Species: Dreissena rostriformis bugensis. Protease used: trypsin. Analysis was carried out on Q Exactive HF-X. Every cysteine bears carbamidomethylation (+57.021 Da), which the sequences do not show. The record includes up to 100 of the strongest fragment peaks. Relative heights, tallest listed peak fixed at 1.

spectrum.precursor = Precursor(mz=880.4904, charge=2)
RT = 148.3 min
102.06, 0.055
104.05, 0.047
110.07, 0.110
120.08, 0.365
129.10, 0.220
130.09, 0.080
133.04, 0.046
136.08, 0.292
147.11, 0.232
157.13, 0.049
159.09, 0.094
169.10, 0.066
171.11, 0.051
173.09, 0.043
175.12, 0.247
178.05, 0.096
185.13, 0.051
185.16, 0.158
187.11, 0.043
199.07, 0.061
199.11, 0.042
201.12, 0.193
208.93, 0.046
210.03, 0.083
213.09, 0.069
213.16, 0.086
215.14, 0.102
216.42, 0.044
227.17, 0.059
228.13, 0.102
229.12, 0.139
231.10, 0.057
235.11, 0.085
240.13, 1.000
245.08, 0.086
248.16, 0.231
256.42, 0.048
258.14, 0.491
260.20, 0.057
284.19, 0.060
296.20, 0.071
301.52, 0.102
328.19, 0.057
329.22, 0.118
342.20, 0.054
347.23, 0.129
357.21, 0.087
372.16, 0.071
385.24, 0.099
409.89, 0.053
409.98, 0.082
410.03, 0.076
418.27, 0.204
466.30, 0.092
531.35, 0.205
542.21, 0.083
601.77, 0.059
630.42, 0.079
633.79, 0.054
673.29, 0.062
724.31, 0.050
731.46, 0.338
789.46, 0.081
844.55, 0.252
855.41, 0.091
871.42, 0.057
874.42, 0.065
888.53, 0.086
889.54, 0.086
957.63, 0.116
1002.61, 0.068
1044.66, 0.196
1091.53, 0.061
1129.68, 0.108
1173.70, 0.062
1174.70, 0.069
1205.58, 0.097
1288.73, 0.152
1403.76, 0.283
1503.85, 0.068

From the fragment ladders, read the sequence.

The neutral mass of the precursor (m/z 880.4904, 2+) is 1758.966 Da.

y ladder, starting at 19.018 for water plus a proton, read from the C-terminus:
y1 147.11: +128.09 = K
y2 248.16: +101.05 = T
y3 347.23: +99.07 = V
y4 418.27: +71.04 = A
y5 531.35: +113.08 = L/I
y6 630.42: +99.07 = V
y7 731.46: +101.04 = T
y8 844.55: +113.09 = L/I
y9 957.63: +113.08 = L/I
y10 1044.66: +87.03 = S
y11 1173.70: +129.04 = E
y12 1288.73: +115.03 = D
y13 1403.76: +115.03 = D
Last y ion to MH+: 356.21 = a gap, not read here

From a start of one proton (1.007), the b ions read from the N-terminal end:
b 258.14: +257.13 = possibly A + W, or E + K, or R + T
b 357.21: +99.07 = V

What the steps support is <257.13>VDDESLLTVLAVTK; they leave the rest open. I and L are not distinguished.

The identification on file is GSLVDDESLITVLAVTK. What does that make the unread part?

GSL accounts for the 257.13 gap (calc. 257.138).
Whole peptide: calculated 1758.961 Da, measured 1758.966.

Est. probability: 99%
Matched peaks: 102.06 imm E | 129.10 y1-H2O | 130.09 y1-NH3 | 147.11 y1 | 157.13 internal LA-CO | 171.11 internal AV | 185.13 internal LA | 185.16 internal LV-CO | 201.12 internal SL | 213.16 internal LV | 215.14 internal IT | 227.17 internal LI | 240.13 b3-H2O | 245.08 internal DE | 248.16 y2 | 258.14 b3 | 284.19 internal VLA | 328.19 internal LVD | 329.22 y3-H2O | 347.23 y3 | 357.21 b4 | 385.24 internal TVLA | 418.27 y4 | 531.35 y5 | 630.42 y6 | 731.46 y7 | 844.55 y8 | 957.63 y9 | 1044.66 y10 | 1173.70 y11 | 1174.70 y11 13C | 1288.73 y12 | 1403.76 y13